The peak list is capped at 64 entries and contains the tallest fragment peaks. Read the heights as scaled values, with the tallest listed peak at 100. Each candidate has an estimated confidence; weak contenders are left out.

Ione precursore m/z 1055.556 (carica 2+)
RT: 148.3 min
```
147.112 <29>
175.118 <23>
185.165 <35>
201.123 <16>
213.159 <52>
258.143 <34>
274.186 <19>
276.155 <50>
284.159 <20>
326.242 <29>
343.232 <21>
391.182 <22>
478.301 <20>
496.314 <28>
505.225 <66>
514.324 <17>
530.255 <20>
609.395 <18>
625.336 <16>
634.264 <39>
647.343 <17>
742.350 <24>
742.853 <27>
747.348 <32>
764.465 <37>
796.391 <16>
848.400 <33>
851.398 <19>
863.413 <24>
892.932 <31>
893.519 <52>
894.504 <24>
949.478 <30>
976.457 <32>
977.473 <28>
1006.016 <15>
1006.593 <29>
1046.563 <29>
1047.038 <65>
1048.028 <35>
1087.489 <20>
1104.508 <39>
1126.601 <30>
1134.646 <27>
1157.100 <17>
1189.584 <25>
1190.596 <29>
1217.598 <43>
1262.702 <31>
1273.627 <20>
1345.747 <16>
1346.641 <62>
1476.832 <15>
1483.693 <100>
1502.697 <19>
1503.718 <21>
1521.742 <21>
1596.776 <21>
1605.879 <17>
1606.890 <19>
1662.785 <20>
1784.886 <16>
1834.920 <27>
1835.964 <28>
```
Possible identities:
#1 VLLSTIHELQQTLENDEK	99%
Intensity explained: 71%
Backbone bonds with an ion: 16 of 17
Protein match: THO complex subunit 7 (THOC7, Q6I9Y2)
Protein positions: 169-186
Neutral mass: 2109.097 Da
Order not fixed by the main ion series: S4-T5
Fragment assignments:
```
147.112 <29> [y(1)]
175.118 <23> [n/a]
185.165 <35> [a(2)]
201.123 <16> [int LS]
213.159 <52> [b(2)]
258.143 <34> [y(2)-H2O]
274.186 <19> [n/a]
276.155 <50> [y(2)]
284.159 <20> [n/a]
326.242 <29> [b(3)]
343.232 <21> [n/a]
391.182 <22> [y(3)]
478.301 <20> [n/a]
496.314 <28> [b(5)-H2O]
505.225 <66> [y(4)]
514.324 <17> [b(5)]
530.255 <20> [n/a]
609.395 <18> [b(6)-H2O]
625.336 <16> [n/a]
634.264 <39> [y(5)]
647.343 <17> [n/a]
742.350 <24> [y(12)++]
742.853 <27> [y(12)++ M+1]
747.348 <32> [y(6)]
764.465 <37> [b(7)]
796.391 <16> [n/a]
848.400 <33> [y(7)]
851.398 <19> [n/a]
863.413 <24> [n/a]
892.932 <31> [y(15)++]
893.519 <52> [b(8)]
894.504 <24> [n/a]
949.478 <30> [y(16)++]
976.457 <32> [y(8)]
977.473 <28> [n/a]
1006.016 <15> [y(17)++]
1006.593 <29> [b(9)]
1046.563 <29> [p-H2O++]
1047.038 <65> [p-NH3++]
1048.028 <35> [n/a]
1087.489 <20> [y(9)-NH3]
1104.508 <39> [y(9)]
1126.601 <30> [n/a]
1134.646 <27> [b(10)]
1157.100 <17> [n/a]
1189.584 <25> [n/a]
1190.596 <29> [n/a]
1217.598 <43> [y(10)]
1262.702 <31> [b(11)]
1273.627 <20> [n/a]
1345.747 <16> [b(12)-H2O]
1346.641 <62> [y(11)]
1476.832 <15> [b(13)]
1483.693 <100> [y(12)]
1502.697 <19> [n/a]
1503.718 <21> [n/a]
1521.742 <21> [n/a]
1596.776 <21> [y(13)]
1605.879 <17> [b(14)]
1606.890 <19> [b(14) M+1]
1662.785 <20> [n/a]
1784.886 <16> [y(15)]
1834.920 <27> [b(16)]
1835.964 <28> [n/a]
```

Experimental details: Source organism: Homo sapiens. The sample: strain: K562; treatment: none (nuclear proteome); extract: nuclear extract, FASP digest; method: label-free, SAX fractionation; fraction: SAX pH 3. MS/MS fragmentation: HCD.